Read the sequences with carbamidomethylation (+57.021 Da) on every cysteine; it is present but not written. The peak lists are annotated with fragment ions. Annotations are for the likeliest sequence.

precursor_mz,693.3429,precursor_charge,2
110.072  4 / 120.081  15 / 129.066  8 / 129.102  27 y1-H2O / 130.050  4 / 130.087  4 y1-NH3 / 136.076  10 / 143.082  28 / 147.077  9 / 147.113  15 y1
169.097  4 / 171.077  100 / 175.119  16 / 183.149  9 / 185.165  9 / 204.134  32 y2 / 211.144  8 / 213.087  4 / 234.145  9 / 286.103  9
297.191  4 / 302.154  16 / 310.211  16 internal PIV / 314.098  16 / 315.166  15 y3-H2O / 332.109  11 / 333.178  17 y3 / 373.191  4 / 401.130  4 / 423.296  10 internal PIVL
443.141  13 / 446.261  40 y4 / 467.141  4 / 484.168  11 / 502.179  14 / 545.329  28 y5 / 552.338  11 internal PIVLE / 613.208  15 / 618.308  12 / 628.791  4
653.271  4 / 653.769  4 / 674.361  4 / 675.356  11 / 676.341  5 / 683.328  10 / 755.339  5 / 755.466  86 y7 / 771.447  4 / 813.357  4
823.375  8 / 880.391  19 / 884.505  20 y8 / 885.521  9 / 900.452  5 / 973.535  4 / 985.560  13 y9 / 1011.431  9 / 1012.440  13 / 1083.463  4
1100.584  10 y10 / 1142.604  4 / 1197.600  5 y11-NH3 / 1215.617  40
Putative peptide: (carb)-QNDTEPIVLEGK (prob. 90%)
Mass error: -8.8 ppm; Share of listed intensity explained: 39%; Order taken from the database: Q1-N2, P6-I7

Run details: Material from Homo sapiens was analysed. Dissociation method: HCD.